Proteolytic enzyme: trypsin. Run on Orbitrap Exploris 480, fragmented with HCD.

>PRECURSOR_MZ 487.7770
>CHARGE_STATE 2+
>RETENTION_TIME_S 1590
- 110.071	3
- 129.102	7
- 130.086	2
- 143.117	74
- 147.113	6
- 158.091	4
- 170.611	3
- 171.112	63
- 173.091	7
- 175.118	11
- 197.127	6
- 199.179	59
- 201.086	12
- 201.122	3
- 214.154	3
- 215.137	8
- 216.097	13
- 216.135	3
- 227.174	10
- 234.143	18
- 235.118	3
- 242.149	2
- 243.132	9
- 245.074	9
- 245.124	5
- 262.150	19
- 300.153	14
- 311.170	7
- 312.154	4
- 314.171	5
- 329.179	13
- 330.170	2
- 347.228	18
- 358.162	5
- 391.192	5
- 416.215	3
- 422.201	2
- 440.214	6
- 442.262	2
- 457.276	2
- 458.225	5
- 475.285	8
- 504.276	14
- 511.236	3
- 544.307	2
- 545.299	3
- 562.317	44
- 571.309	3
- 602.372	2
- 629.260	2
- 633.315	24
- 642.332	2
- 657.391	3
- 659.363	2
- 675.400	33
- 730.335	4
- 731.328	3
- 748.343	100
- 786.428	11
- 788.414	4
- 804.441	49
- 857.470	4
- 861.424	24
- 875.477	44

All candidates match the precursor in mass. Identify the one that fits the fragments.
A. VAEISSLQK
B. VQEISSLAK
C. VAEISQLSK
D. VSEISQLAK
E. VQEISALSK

C (VAEISQLSK). Match counts for b and y ions: 8 for A, 2 for B, 10 for C, 2 for D and 4 for E.

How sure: firm
Explained peaks: 129.102 -> y1-H2O | 130.086 -> y1-NH3 | 143.117 -> a2 | 147.113 -> y1 | 171.112 -> b2 | 173.091 -> int. AE-CO | 201.086 -> int. AE | 201.122 -> int. IS | 214.154 -> int. QL-CO | 215.137 -> int. EI-CO | 216.097 -> int. SQ | 216.135 -> y2-H2O | 234.143 -> y2 | 242.149 -> int. QL | 243.132 -> int. EI | 300.153 -> b3 | 311.170 -> int. ISQ-H2O | 314.171 -> int. AEI | 329.179 -> int. ISQ | 347.228 -> y3 | 442.262 -> int. ISQL | 457.276 -> y4-H2O | 458.225 -> int. EISQ | 475.285 -> y4 | 544.307 -> y5-H2O | 562.317 -> y5 | 657.391 -> y6-H2O | 675.400 -> y6 | 786.428 -> y7-H2O | 804.441 -> y7 | 857.470 -> y8-H2O | 875.477 -> y8